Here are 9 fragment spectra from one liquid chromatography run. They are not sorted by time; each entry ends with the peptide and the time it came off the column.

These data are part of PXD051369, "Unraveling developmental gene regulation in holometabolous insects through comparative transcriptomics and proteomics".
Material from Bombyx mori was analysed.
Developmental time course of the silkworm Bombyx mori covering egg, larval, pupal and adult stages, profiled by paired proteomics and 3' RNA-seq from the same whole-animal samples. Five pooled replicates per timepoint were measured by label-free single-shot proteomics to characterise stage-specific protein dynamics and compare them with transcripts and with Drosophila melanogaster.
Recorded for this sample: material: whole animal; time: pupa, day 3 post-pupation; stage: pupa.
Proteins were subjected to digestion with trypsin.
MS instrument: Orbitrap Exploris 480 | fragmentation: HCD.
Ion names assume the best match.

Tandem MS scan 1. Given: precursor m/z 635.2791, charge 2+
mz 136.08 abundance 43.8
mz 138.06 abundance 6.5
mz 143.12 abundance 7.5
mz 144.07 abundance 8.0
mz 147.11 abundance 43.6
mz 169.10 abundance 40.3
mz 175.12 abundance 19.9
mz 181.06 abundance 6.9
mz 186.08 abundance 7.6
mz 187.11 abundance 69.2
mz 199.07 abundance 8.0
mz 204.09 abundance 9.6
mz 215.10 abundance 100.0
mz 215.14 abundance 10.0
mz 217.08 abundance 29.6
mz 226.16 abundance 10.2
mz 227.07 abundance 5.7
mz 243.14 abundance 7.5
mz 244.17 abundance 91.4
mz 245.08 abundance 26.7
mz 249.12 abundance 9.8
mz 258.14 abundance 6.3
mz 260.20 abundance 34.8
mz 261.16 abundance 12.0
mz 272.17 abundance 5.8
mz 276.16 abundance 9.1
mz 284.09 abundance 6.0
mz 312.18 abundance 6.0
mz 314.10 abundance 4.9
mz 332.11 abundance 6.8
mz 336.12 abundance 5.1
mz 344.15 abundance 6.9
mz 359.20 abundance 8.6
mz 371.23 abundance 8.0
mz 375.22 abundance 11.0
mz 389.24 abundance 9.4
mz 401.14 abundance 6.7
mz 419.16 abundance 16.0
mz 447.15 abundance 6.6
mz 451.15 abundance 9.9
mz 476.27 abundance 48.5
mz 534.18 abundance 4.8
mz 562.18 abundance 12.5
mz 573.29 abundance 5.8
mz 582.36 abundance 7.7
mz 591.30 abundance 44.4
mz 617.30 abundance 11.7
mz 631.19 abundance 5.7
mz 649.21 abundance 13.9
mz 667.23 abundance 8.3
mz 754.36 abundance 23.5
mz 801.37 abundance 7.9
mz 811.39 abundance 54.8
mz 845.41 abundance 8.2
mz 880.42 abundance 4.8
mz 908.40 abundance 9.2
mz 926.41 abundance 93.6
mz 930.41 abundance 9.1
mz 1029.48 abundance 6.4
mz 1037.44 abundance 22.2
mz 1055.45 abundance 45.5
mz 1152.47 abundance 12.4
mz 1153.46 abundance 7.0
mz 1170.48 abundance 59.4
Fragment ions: {"b(2)": 215.10, "y(8)": 926.41, "a(2)": 187.11, "y(10)": 1170.48, "y(7)": 811.39, "y(4)": 476.27, "y(9)": 1055.45, "y(5)": 591.30, "imm(Y)": 136.08, "y(1)": 147.11, "y(2)": 260.20, "int. SE": 217.08, "int. DE": 245.08, "y(6)": 754.36, "y(9)-H2O": 1037.44, "y(10)-H2O": 1152.47, "int. EL-CO": 215.14, "int. N(deam)GYD": 451.15, "y(3)": 389.24, "y(8)-H2O": 908.40, "int. SE-H2O": 199.07, "y(3)-H2O": 371.23, "int. EL": 243.14, "y(10)-NH3": 1153.46, "b(3)": 344.15, "int. DSE": 332.11, "y(5)-H2O": 573.29, "int. DE-H2O": 227.07, "int. N(deam)GY": 336.12, "int. DSE-H2O": 314.10}
ID: VDEN(deam)GYDSELK [almost certain, 99%]
Eluted at 43.6 min

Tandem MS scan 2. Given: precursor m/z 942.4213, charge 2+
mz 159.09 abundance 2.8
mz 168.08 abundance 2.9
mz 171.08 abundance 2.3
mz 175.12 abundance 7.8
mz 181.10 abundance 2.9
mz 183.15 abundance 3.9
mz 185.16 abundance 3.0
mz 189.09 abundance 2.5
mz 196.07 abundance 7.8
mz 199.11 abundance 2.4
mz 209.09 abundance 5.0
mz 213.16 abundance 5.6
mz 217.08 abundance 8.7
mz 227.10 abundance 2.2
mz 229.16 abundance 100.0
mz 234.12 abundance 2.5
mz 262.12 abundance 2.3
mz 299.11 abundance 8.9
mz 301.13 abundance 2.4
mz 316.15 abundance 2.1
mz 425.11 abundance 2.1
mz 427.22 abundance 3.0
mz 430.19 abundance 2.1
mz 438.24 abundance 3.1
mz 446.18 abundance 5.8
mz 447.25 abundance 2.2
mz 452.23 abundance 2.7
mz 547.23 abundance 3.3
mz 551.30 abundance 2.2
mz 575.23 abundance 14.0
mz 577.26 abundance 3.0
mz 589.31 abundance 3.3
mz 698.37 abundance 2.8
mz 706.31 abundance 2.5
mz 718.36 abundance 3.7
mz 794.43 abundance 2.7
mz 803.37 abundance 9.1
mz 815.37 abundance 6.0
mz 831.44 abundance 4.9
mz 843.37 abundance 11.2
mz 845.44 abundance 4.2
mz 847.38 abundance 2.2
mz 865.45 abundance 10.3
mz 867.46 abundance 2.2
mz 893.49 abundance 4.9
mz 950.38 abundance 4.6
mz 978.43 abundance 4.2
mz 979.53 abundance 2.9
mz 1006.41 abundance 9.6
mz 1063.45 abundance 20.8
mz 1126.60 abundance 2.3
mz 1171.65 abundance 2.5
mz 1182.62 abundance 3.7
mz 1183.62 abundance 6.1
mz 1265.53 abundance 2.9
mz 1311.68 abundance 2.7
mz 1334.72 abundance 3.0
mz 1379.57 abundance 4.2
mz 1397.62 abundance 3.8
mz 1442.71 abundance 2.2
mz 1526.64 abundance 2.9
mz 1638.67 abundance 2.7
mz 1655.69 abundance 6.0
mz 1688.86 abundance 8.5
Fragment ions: {"y(2)": 229.16, "b(9)": 1063.45, "b(7)": 843.37, "y(6)-H2O": 803.37, "b(2)": 217.08, "a(7)": 815.37, "b(13)": 1655.69, "int. EP-H2O": 209.09, "b(11)": 1379.57, "b(5)": 577.26, "b(12)": 1526.64, "b(10)": 1265.53, "imm(W)": 159.09, "b(13)-NH3": 1638.67, "a(2)": 189.09, "b(6)": 706.31, "int. NF-CO": 234.12, "int. EP-CO": 199.11, "int. HY": 301.13, "int. NF": 262.12, "int. EP": 227.10, "b(4)": 430.19, "b(3)": 316.15}
ID: TDVNFEHYGW(ox)NFEPL [highly likely, 90%]
Eluted at 107.4 min

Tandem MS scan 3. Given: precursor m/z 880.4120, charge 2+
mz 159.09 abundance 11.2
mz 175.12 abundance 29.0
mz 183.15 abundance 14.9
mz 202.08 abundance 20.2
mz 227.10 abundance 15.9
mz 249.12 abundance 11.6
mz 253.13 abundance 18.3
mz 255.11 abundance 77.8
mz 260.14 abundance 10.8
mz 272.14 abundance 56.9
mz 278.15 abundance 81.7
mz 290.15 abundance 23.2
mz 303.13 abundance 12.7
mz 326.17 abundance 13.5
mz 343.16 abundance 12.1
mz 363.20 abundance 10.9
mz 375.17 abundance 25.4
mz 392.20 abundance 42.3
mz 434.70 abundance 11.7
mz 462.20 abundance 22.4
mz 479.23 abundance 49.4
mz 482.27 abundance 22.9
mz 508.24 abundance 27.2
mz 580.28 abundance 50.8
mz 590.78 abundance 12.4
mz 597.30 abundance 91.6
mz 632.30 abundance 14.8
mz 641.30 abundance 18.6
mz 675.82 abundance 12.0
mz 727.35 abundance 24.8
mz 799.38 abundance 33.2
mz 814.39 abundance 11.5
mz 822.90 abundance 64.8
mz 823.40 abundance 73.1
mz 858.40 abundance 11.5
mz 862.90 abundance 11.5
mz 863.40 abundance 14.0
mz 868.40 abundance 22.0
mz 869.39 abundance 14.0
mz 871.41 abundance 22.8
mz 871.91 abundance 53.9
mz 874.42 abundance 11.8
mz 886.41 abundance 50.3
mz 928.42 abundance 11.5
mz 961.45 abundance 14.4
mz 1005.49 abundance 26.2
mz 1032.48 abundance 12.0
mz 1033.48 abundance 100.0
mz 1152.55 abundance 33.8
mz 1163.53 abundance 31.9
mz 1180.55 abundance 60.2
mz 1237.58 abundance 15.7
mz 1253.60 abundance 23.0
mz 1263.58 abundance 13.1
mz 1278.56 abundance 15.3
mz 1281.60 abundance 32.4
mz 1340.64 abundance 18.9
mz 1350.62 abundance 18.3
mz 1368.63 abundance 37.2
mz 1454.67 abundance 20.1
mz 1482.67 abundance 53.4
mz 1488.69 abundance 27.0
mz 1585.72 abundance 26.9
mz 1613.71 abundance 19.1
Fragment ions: {"b(9)": 1033.48, "b(5)": 597.30, "y(2)": 278.15, "b(2)-NH3": 255.11, "y(14)²⁺ isotope": 823.40, "y(14)²⁺": 822.90, "b(10)": 1180.55, "b(2)": 272.14, "precursor-NH3²⁺": 871.91, "b(13)": 1482.67, "y(5)": 580.28, "b(8)": 886.41, "y(4)": 479.23, "y(3)": 392.20, "b(12)": 1368.63, "a(10)": 1152.55, "b(7)": 799.38, "b(11)": 1281.60, "y(10)": 1163.53, "b(9)-H2O²⁺": 508.24, "y(13)": 1488.69, "a(14)": 1585.72, "a(9)": 1005.49, "y(3)-NH3": 375.17, "y(6)": 727.35, "a(11)": 1253.60, "b(4)": 482.27, "precursor-H2O²⁺": 871.41, "y(4)-NH3": 462.20, "b(8)-H2O": 868.40, "int. SN": 202.08, "a(13)": 1454.67, "b(14)": 1613.71, "a(12)": 1340.64, "b(11)²⁺": 641.30, "b(12)-H2O": 1350.62, "y(11)": 1278.56, "b(11)-H2O²⁺": 632.30, "y(8)": 961.45, "b(8)-NH3": 869.39, "int. PID": 326.17, "b(11)-H2O": 1263.58, "int. TSN": 303.13, "b(10)²⁺": 590.78, "y(9)": 1032.48, "b(12)-H2O²⁺": 675.82, "y(7)": 874.42, "b(8)-H2O²⁺": 434.70, "int. FT": 249.12, "y(14)-NH3²⁺": 814.39, "y(2)-H2O": 260.14}
ID: DRPIDMASFFTSNMK [almost certain, 99%]
Eluted at 100.3 min

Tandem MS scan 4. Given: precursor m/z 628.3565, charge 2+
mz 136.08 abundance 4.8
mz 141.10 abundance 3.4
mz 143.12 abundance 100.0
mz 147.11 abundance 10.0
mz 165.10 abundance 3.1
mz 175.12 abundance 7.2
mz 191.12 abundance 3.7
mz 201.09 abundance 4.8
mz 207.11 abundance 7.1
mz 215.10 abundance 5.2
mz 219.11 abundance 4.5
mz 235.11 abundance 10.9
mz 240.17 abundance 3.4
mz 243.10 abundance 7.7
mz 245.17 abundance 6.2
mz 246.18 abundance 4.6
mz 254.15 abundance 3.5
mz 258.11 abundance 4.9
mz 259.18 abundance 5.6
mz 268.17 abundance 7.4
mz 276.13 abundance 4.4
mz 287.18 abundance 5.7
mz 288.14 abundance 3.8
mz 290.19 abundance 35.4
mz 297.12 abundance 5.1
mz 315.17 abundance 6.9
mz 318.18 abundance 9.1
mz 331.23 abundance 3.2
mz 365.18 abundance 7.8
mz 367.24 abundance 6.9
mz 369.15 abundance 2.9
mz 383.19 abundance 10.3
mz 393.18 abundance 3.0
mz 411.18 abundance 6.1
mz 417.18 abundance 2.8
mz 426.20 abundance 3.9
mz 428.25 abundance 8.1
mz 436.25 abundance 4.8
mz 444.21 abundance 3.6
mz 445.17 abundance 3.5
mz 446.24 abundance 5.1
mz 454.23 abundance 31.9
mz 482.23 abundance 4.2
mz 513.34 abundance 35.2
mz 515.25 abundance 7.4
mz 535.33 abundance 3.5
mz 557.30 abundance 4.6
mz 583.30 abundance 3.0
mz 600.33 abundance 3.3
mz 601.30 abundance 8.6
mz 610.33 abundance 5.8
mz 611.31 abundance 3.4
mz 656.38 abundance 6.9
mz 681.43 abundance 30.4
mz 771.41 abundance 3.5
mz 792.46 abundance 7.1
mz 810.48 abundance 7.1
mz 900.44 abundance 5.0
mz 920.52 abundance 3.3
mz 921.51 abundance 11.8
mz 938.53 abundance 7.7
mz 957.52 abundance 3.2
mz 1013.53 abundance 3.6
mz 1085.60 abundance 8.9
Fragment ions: {"a(1)": 143.12, "a(2)": 290.19, "y(5)": 513.34, "y(7)": 681.43, "y(9)-NH3": 921.51, "y(1)": 147.11, "b(2)": 318.18, "y(10)": 1085.60, "y(9)": 938.53, "int. PGI": 268.17, "y(8)": 810.48, "int. PGIV": 367.24, "b(3)": 446.24, "int. QE": 258.11, "y(2)": 246.18, "int. FQ": 276.13, "int. QEPA": 426.20, "y(9)-H2O": 920.52}
ID: (cam)-IFQEPAPGIVK [highly likely, 85%]
Eluted at 75.0 min

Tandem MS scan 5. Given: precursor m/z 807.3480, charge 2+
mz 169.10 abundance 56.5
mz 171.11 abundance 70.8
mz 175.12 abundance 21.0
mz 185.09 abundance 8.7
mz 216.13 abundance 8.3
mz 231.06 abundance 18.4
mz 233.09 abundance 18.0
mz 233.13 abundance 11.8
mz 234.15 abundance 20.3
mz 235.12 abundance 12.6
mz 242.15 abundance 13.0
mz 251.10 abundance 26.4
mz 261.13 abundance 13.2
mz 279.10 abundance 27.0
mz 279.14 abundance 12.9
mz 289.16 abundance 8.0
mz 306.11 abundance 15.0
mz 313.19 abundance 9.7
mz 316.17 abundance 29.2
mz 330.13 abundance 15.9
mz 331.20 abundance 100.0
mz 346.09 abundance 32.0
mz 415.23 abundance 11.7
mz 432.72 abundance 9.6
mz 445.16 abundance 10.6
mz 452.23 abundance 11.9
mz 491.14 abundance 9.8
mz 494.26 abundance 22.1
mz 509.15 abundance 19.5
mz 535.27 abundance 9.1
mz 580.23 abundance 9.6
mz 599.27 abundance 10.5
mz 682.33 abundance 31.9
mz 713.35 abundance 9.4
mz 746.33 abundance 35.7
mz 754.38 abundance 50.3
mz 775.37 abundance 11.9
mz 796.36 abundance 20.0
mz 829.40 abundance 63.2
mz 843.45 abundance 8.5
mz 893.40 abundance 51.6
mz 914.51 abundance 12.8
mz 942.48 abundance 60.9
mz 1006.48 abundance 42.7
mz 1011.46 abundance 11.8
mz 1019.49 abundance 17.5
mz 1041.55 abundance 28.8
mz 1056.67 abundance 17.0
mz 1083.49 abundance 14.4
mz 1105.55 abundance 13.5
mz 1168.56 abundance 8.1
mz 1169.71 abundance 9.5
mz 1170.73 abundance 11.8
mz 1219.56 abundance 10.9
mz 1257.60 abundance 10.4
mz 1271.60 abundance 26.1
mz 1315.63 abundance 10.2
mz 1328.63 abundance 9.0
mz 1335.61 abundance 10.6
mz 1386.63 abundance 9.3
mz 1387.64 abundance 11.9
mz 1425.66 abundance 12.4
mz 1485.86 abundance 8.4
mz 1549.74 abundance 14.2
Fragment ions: {"y(6)-CH4SO": 829.40, "y(7)-CH4SO": 942.48, "y(6)": 893.40, "y(7)": 1006.48, "y(5)": 746.33, "int. DN(deam)D": 346.09, "y(5)-CH4SO": 682.33, "y(8)-CH4SO": 1041.55, "b(2)": 279.10, "a(2)": 251.10, "y(10)-CH4SO": 1271.60, "y(1)": 175.12, "b(4)": 509.15, "int. N(deam)DV": 330.13, "y(8)": 1105.55, "y(11)-CH4SO isotope": 1387.64, "y(3)": 452.23, "int. DN(deam)DV": 445.16, "y(10)": 1335.61, "y(4)": 599.27, "b(4)-H2O": 491.14, "y(11)-CH4SO": 1386.63, "y(4)-CH4SO": 535.27, "y(2)": 289.16}
ID: YDN(deam)DVLFFM(ox)YNR [almost certain, 98%]
Eluted at 98.9 min

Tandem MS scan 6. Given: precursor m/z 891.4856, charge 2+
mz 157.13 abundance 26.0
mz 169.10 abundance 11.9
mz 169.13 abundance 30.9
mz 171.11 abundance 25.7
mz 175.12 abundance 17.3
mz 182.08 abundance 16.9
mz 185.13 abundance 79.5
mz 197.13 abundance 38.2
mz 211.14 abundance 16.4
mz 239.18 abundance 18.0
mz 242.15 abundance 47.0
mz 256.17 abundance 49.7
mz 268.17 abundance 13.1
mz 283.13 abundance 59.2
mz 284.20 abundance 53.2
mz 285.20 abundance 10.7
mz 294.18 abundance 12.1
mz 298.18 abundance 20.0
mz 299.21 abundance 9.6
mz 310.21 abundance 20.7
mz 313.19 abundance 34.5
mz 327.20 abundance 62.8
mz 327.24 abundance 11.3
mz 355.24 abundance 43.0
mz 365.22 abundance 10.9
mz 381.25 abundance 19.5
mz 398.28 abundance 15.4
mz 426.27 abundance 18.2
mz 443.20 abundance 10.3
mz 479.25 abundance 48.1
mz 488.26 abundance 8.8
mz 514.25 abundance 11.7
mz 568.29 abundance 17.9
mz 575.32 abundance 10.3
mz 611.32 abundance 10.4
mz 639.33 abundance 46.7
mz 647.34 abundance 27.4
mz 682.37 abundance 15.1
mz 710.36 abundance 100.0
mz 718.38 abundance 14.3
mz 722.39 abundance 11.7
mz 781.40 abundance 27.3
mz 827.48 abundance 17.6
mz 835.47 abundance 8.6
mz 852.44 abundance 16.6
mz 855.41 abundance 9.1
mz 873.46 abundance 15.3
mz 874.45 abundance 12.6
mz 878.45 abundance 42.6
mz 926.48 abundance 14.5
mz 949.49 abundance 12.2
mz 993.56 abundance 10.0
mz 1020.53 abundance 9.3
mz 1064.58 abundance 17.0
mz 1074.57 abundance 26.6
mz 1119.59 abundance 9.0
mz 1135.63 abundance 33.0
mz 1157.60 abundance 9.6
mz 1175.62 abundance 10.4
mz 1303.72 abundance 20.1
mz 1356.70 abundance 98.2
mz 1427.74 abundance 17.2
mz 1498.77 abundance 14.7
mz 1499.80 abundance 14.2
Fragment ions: {"y(13)": 1356.70, "b(2)": 185.13, "y(2)": 283.13, "b(3)": 284.20, "y(4)": 479.25, "int. AVA": 242.15, "int. PVAYHA": 639.33, "b(4)": 355.24, "int. AVAA": 313.19, "b(12)": 1135.63, "y(6)": 647.34, "a(2)": 157.13, "b(14)": 1303.72, "int. PVT": 298.18, "b(5)": 426.27, "int. PVAYH": 568.29, "y(14)": 1427.74, "b(11)": 1064.58, "y(1)": 182.08, "a(5)": 398.28, "y(15)": 1498.77, "y(9)": 926.48, "y(7)": 718.38, "int. APV": 268.17, "int. PAPV": 365.22, "int. AYHA": 443.20, "b(10)": 993.56}
ID: LAVAAPVAYHAAPAPVTY [almost certain, 99%]
Eluted at 89.5 min

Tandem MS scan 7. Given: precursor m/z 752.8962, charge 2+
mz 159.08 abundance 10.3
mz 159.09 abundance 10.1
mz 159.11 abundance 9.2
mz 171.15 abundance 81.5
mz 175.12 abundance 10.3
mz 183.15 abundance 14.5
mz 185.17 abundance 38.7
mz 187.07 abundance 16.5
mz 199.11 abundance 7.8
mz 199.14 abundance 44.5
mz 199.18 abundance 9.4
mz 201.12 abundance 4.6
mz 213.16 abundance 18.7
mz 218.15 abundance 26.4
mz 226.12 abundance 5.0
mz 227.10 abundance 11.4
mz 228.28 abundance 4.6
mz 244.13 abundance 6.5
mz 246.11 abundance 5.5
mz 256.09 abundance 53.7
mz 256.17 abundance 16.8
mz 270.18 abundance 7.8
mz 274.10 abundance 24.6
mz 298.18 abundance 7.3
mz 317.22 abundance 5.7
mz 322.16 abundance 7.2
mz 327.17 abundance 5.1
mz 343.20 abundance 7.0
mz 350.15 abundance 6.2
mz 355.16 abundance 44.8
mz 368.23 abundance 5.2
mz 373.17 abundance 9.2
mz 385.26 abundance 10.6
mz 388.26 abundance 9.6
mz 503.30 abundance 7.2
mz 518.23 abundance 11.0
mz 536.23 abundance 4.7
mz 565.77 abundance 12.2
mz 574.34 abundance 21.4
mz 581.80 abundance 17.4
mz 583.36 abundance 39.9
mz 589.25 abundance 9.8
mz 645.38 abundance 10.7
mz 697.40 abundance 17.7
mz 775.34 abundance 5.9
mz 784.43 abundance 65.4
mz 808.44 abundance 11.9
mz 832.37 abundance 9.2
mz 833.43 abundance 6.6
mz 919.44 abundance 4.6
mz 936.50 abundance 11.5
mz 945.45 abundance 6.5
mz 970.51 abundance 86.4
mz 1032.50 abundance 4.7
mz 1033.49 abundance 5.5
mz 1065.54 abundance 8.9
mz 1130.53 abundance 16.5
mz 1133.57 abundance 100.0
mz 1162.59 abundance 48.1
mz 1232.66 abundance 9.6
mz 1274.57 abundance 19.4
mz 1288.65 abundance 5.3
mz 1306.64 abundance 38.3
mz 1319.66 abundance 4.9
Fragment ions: {"a(2)": 171.15, "y(10)": 1162.59, "int. PEQ": 355.16, "b(2)": 199.14, "y(12)": 1306.64, "y(2)": 218.15, "y(5)": 574.34, "y(10)²⁺": 581.80, "b(3)": 256.17, "y(7)": 808.44, "y(8)": 936.50, "int. PEQY": 518.23, "y(6)": 645.38, "imm(W)": 159.09, "y(4)": 388.26, "y(9)": 1065.54, "b(4)": 343.20, "int. VGS": 244.13, "int. PEQYAW": 775.34, "int. VGS-H2O": 226.12, "y(2)-NH3": 201.12}
ID: VVGSPEQYAWGIKA [almost certain, 99%]
Eluted at 84.0 min

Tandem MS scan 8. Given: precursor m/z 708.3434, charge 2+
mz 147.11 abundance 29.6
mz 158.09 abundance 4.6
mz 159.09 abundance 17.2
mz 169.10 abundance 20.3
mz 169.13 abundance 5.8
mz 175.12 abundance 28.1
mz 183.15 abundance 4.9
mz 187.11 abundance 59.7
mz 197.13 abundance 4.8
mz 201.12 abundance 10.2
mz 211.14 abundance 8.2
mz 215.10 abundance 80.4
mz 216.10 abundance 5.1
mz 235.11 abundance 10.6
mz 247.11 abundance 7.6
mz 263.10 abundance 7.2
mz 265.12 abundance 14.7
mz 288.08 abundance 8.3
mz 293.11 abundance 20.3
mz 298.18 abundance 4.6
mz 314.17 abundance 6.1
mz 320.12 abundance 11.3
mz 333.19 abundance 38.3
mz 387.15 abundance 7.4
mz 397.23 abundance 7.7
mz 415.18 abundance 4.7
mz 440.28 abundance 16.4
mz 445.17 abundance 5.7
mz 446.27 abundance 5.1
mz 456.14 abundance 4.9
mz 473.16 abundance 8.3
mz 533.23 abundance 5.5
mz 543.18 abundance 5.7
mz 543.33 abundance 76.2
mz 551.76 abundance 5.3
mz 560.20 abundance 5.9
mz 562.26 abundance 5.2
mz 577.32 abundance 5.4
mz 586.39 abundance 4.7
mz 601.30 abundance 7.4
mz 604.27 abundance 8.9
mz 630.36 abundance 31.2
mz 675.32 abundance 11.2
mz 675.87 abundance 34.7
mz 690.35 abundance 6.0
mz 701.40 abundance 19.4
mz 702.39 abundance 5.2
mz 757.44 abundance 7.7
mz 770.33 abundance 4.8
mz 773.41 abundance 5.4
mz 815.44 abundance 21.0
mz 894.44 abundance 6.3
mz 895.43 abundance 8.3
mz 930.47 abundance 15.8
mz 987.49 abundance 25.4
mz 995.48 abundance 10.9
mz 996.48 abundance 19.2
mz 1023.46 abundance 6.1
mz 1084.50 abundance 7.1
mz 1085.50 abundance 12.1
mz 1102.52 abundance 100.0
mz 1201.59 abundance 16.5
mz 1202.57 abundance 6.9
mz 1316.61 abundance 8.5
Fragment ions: {"y(10)": 1102.52, "b(2)": 215.10, "y(4)": 543.33, "a(2)": 187.11, "y(2)": 333.19, "y(5)": 630.36, "y(1)": 147.11, "y(9)": 987.49, "y(7)": 815.44, "y(6)": 701.40, "imm(W)": 159.09, "y(11)": 1201.59, "y(8)": 930.47, "y(10)-NH3": 1085.50, "y(12)": 1316.61, "int. N(deam)GD": 288.08, "int. PL": 211.14, "int. PLW": 397.23, "int. DVN(deam)G": 387.15, "y(11)²⁺": 601.30, "y(10)-H2O": 1084.50, "b(3)": 314.17, "y(10)²⁺": 551.76, "y(3)": 446.27, "int. PL-CO": 183.15, "int. SPL": 298.18}
ID: VDVN(deam)GDNASPLWK [almost certain, 99%]
Eluted at 73.4 min

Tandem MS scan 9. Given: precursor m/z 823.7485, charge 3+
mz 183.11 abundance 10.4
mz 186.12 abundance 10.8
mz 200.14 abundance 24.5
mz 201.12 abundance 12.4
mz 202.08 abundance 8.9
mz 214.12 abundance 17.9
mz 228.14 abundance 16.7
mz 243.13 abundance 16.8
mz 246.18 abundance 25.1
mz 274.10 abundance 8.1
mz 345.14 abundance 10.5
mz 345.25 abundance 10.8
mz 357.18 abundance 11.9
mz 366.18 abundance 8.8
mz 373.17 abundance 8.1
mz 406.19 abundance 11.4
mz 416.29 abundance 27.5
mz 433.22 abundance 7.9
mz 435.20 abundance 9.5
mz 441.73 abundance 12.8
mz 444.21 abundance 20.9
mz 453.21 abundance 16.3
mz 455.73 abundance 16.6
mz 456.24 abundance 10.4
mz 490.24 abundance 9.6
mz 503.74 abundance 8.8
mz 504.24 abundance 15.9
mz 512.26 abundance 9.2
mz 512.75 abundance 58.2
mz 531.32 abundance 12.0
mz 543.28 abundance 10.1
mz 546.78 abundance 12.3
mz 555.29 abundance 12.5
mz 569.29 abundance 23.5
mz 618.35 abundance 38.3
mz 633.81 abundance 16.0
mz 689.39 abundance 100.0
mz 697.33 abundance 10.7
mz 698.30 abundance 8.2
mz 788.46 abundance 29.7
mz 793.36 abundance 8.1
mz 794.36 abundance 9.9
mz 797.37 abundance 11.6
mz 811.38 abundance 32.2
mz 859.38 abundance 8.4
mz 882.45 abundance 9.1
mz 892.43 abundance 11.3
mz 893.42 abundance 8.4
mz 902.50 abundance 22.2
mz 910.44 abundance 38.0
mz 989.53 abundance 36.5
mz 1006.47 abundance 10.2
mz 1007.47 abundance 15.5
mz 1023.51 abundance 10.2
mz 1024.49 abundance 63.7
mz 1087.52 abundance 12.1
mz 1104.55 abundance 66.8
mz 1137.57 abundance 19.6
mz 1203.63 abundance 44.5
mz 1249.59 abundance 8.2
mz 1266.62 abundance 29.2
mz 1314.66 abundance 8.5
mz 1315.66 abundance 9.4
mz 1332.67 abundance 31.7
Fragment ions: {"y(7)": 689.39, "y(11)": 1104.55, "b(9)": 1024.49, "b(9)²⁺": 512.75, "y(12)": 1203.63, "y(6)": 618.35, "b(8)": 910.44, "y(10)": 989.53, "b(7)": 811.38, "y(13)": 1332.67, "y(8)": 788.46, "b(11)": 1266.62, "y(4)": 416.29, "y(2)": 246.18, "int. NI-CO": 200.14, "b(10)²⁺": 569.29, "y(9)": 902.50, "b(10)": 1137.57, "int. NV": 214.12, "int. IE": 243.13, "int. NI": 228.14, "b(8)²⁺": 455.73, "b(4)": 453.21, "b(11)²⁺": 633.81, "b(9)-NH3²⁺": 504.24, "b(9)-NH3": 1007.47, "a(2)": 201.12, "y(11)-NH3": 1087.52, "y(5)": 531.32, "int. NIE": 357.18, "b(7)²⁺": 406.19, "b(8)-H2O": 892.43, "int. NV-CO": 186.12, "y(3)": 345.25, "b(6)": 697.33, "b(9)-H2O": 1006.47, "b(7)-NH3": 794.36, "b(4)-H2O": 435.20, "y(13)-H2O isotope": 1315.66, "a(8)": 882.45, "int. SN": 202.08, "b(3)": 366.18, "b(9)-H2O²⁺": 503.74, "y(13)-H2O": 1314.66, "b(8)-NH3": 893.42, "b(11)-NH3": 1249.59, "b(7)-H2O": 793.36, "int. VASD": 373.17, "int. ASD": 274.10}
ID: LN(deam)HSPFNVNIEVDSNVASDAVVK [highly likely, 85%]
Eluted at 95.1 min